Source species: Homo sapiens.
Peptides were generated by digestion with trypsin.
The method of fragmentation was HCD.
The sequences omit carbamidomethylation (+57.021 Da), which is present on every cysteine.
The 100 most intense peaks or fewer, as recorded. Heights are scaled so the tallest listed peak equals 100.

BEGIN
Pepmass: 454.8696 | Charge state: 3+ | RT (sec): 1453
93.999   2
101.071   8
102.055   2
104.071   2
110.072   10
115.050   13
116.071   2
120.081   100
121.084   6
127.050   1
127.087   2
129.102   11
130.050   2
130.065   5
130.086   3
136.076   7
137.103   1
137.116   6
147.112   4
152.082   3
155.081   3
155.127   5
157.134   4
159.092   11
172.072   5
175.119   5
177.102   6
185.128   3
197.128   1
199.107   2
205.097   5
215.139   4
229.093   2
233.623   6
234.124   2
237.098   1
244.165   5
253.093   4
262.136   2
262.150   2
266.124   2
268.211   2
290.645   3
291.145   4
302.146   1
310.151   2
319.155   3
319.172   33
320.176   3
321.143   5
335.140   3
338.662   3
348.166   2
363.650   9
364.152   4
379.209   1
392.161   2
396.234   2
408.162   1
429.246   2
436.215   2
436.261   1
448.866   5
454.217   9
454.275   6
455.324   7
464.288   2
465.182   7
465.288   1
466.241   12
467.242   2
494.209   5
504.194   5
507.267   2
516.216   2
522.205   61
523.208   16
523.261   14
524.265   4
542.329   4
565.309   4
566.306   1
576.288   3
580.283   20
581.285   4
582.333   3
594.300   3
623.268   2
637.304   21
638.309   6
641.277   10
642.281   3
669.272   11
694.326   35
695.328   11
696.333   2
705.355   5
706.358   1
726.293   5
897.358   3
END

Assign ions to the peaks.
  175.119 y(1)
  262.150 y(2)
  319.172 y(3)
  466.241 y(4)
  233.623 y(4)^2
  523.261 y(5)
  262.136 y(5)^2
  580.283 y(6)
  290.645 y(6)^2
  637.304 y(7)
  319.155 y(7)^2
  694.326 y(8)
  237.098 b(2)
  408.162 b(5)
  465.182 b(6)
  522.205 b(7)
  669.272 b(8)
  335.140 b(8)^2
  726.293 b(9)
  363.650 b(9)^2
  392.161 b(10)^2
  897.358 b(12)
  302.146 y(3)-NH3
  310.151 y(7)-H2O^2
  338.662 y(8)-H2O^2
  504.194 b(7)-H2O
  152.082 a(1)
  266.124 a(3)
  494.209 a(7)
  641.277 a(8)
  448.866 parent-H2O^3
  115.050 internal GG
  172.072 internal GGG
  177.102 internal GF-CO
  205.097 internal GF
  229.093 internal GGGG
  110.072 imm(H)
  120.081 imm(F)
  121.084 imm(F) M+1
  234.124 y(4)^2 M+1
  320.176 y(3) M+1
  364.152 b(9)^2 M+1
  467.242 y(4) M+1
  523.208 b(7) M+1
  524.265 y(5) M+1
  581.285 y(6) M+1
  638.309 y(7) M+1
  642.281 a(8) M+1
  695.328 y(8) M+1
  696.333 y(8) M+2

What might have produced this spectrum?
[Acetyl]-HGGGGGGFGGGGFGSR - 99%

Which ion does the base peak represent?
m/z 120.081 is identified as imm(F), representing the immonium ion of phenylalanine.

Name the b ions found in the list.
b2, b5, b6, b7, b8, b9, b10 and b12.

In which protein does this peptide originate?
Keratin, type II cytoskeletal 2 epidermal (KRT2, P35908), residues 46 to 61.

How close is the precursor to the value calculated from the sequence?
Referenced to the computed m/z of 454.8693, the error is +0.6 ppm.